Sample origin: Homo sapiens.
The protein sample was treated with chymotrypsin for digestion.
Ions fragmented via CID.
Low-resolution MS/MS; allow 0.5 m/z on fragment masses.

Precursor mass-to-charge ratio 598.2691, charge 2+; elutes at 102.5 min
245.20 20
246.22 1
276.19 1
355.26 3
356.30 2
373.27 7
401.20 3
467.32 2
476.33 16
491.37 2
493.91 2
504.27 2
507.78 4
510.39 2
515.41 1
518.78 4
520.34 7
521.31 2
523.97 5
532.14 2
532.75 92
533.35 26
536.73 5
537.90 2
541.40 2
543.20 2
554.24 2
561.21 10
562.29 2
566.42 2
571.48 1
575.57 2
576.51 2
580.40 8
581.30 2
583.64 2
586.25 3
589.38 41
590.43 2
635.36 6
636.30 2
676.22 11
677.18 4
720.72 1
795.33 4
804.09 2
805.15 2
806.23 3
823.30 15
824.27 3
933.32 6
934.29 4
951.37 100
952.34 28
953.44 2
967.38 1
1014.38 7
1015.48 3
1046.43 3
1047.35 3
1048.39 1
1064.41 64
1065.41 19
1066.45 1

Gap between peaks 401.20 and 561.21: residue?
Gap: 160.01 | Match: cysteine (C) with carbamidomethylation | Residue mass: 160.03

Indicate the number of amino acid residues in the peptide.
The peptide has 10 residues.

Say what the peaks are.
245.20 → y2 +LL
520.34 → y4 +FQ
635.36 → y5 +D
401.20 → b4
561.21 → b5 +C[+57.0215]
676.22 → b6 +D
823.30 → b7 +F
951.37 → b8 +Q
1064.41 → b9 +L
355.26 → y3-H2O
933.32 → b8-H2O
1046.43 → b9-H2O
1047.35 → b9-NH3
589.38 → precursor-H2O++
521.31 → y4 M+1
562.29 → b5 M+1
636.30 → y5 M+1
677.18 → b6 M+1
824.27 → b7 M+1
952.34 → b8 M+1
1048.39 → b9-NH3 M+1
1065.41 → b9 M+1

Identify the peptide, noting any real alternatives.
  VEGDC[+57.0215]DFQLL (almost certain, 99%)

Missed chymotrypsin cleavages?
The number of missed sites is 2: after F7 and L9.

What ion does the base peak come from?
Ion b8 is the peak at m/z 951.37: the first 8 residues (VEGDCDFQ), charge 1+.

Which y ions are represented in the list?
y2, y4 and y5.

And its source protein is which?
Alpha-2-HS-glycoprotein (AHSG, P02765), residues 110 to 119.